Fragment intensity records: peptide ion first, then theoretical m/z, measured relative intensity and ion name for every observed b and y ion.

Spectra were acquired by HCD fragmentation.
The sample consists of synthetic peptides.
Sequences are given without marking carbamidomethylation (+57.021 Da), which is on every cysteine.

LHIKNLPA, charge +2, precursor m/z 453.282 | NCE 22
BEGIN PEAKS
187.108  1000 <y(2)>
251.150  650 <b(2)>
300.192  40 <y(3)>
360.232  40 <b(6)²⁺>
364.234  140 <b(3)>
396.740  690 <y(7)²⁺>
408.758  410 <b(7)²⁺>
492.329  20 <b(4)>
542.330  160 <y(5)>
606.372  70 <b(5)>
655.414  650 <y(6)>
719.456  690 <b(6)>
792.473  20 <y(7)>
END PEAKS

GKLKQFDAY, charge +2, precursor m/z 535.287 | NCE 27
BEGIN PEAKS
182.081  1000 <y(1)>
186.124  490 <b(2)>
253.118  480 <y(2)>
299.208  170 <b(3)>
351.719  30 <b(6)²⁺>
368.145  50 <y(3)>
409.232  340 <b(7)²⁺>
427.303  110 <b(4)>
444.751  750 <b(8)²⁺>
506.777  60 <y(8)²⁺>
515.214  50 <y(4)>
555.361  120 <b(5)>
643.272  70 <y(5)>
702.430  210 <b(6)>
771.367  290 <y(6)>
817.457  490 <b(7)>
884.451  550 <y(7)>
888.494  750 <b(8)>
END PEAKS

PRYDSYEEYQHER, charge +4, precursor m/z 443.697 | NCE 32
BEGIN PEAKS
127.584  20 <b(2)²⁺>
175.119  420 <y(1)>
221.114  100 <y(3)²⁺>
254.161  390 <b(2)>
266.629  640 <b(4)²⁺>
285.143  30 <y(4)²⁺>
304.162  400 <y(2)>
310.145  150 <b(5)²⁺>
366.675  310 <y(5)²⁺>
414.179  30 <y(9)³⁺>
417.224  90 <b(3)>
431.196  180 <y(6)²⁺>
441.220  1000 <y(3)>
456.198  20 <b(7)²⁺>
495.717  290 <y(7)²⁺>
532.251  780 <b(4)>
558.910  40 <y(12)³⁺>
569.279  500 <y(4)>
577.249  140 <y(8)²⁺>
619.283  950 <b(5)>
620.765  50 <y(9)²⁺>
732.342  480 <y(5)>
782.347  190 <b(6)>
861.385  250 <y(6)>
911.389  110 <b(7)>
990.428  140 <y(7)>
1040.432  90 <b(8)>
END PEAKS

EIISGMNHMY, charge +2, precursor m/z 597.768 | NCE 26
BEGIN PEAKS
182.081  60 <y(1)>
243.134  390 <b(2)>
313.122  30 <y(2)>
356.218  50 <b(3)>
420.162  60 <y(7)²⁺>
443.250  20 <b(4)>
450.181  50 <y(3)>
476.704  170 <y(8)²⁺>
564.224  70 <y(4)>
695.264  70 <y(5)>
752.285  400 <y(6)>
839.317  1000 <y(7)>
952.402  580 <y(8)>
1013.454  10 <b(9)>
END PEAKS

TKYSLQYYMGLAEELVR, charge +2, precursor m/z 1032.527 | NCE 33
BEGIN PEAKS
175.119  430 <y(1)>
230.150  550 <b(2)>
274.187  110 <y(2)>
387.271  160 <y(3)>
393.213  450 <b(3)>
480.245  150 <b(4)>
516.314  240 <y(4)>
593.329  240 <b(5)>
645.357  70 <y(5)>
716.394  310 <y(6)>
721.388  140 <b(6)>
829.478  140 <y(7)>
884.451  230 <b(7)>
886.499  800 <y(8)>
982.003  60 <y(16)²⁺>
1017.540  790 <y(9)>
1178.555  60 <b(9)>
1180.603  960 <y(10)>
1343.666  1000 <y(11)>
1471.725  500 <y(12)>
1584.809  140 <y(13)>
1671.841  210 <y(14)>
1834.904  60 <y(15)>
END PEAKS

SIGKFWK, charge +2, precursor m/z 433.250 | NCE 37
BEGIN PEAKS
147.113  230 <y(1)>
201.123  130 <b(2)>
333.192  1000 <y(2)>
389.734  30 <y(6)²⁺>
480.261  370 <y(3)>
533.308  50 <b(5)>
608.355  50 <y(4)>
665.377  550 <y(5)>
778.461  20 <y(6)>
END PEAKS